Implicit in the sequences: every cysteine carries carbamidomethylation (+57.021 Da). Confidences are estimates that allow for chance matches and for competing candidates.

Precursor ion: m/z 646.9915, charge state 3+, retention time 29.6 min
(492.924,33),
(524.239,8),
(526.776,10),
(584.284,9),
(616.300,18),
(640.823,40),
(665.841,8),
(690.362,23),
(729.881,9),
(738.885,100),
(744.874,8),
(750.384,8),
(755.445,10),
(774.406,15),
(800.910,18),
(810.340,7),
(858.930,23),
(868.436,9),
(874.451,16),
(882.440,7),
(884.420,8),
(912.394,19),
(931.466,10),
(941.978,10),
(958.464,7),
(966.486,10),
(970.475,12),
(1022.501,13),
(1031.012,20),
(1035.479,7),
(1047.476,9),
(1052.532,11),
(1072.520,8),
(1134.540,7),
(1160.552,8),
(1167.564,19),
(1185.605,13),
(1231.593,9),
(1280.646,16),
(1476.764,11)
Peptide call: GNGYAPVLDCHTSHIAVK
Estimated probability: 90%
Could also be: none
Modified residues: only the fixed ones
Chemical formula: C84H131N25O26S
Theoretical neutral mass: 1937.9418 Da
Observed mass: 1937.953 Da
Cleavage: one end was not made by the enzyme
Order not shown by the fragments: G1-Y4, C10-H11, T12-K18
Ions assigned: 526.776 -> y9++; 584.284 -> y10++; 640.823 -> y11++; 690.362 -> y12++; 729.881 -> y13-H2O++; 738.885 -> y13++; 755.445 -> y7; 774.406 -> y14++; 1052.532 -> y9; 1167.564 -> y10; 1280.646 -> y11; 1476.764 -> y13

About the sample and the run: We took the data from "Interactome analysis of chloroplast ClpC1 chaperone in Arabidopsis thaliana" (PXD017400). The material is from Arabidopsis thaliana. The sample: material: rosette leaf, StrepTactin affinity eluate. Protease used: trypsin. Source instrument: Q Exactive.